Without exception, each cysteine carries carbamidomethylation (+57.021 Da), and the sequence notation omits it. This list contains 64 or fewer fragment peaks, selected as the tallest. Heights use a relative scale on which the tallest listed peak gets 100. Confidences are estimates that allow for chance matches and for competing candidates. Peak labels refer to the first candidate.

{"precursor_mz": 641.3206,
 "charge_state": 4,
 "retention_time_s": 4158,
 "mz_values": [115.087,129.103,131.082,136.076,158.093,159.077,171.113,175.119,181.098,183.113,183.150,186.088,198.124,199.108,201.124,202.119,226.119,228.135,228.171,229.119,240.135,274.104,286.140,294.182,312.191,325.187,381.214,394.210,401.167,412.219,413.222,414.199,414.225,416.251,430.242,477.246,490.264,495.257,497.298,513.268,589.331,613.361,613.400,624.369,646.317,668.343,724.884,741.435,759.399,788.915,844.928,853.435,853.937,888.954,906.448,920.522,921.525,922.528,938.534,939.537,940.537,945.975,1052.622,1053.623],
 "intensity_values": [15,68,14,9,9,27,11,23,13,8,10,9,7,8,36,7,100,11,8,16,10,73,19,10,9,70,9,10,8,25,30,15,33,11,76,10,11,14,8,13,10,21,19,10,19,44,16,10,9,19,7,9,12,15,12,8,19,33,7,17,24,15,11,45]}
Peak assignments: 175.119 y1, 430.242 y4, 646.317 y6, 759.399 y7, 668.343 y12^2, 724.884 y13^2, 788.915 y14^2, 853.435 y15^2, 888.954 y16^2, 945.975 y17^2, 159.077 b2, 274.104 b3, 158.093 y1-NH3, 844.928 y15-NH3^2, 131.082 a2, 286.140 internal GDL, 401.167 internal DLGD, 414.199 internal DINA, 853.937 y15^2+i
Shortlist:
* TGDLGDINAEQLPGREHLSEPGTR 99%
Chemical formula: C106H172N34O40 | Theoretical neutral mass: 2561.2470 Da | Explained intensity: 33% | Backbone bonds with an ion: 12 of 23 | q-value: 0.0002 | Protein: Phospholipase A-2-activating protein (Plaa, P27612) | Position in protein: 326-349 | Organism: Mus musculus | Measured neutral mass: 2561.253 Da | Order taken from the database: T1-G2, L4-I7, P13-H17, S19-E20, P21-T23

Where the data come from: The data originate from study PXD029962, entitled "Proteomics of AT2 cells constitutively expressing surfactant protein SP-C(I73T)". Sampled organism(s): Mus musculus. AT2 cells isolated, proteins extracted by MPLEx, reduced, alkylated, trypsin digested, C18 desalted; nanoLC (70 cm C18) on Q Exactive HF-X, data-dependent HCD, label-free. Recorded for this sample: strain: C57BL/6J; material: isolated lung alveolar type 2 cells; genotype: Sftpc I73T knock-in (I73T/CreERT). Protein digestion was performed with trypsin. Fragmentation mode: HCD.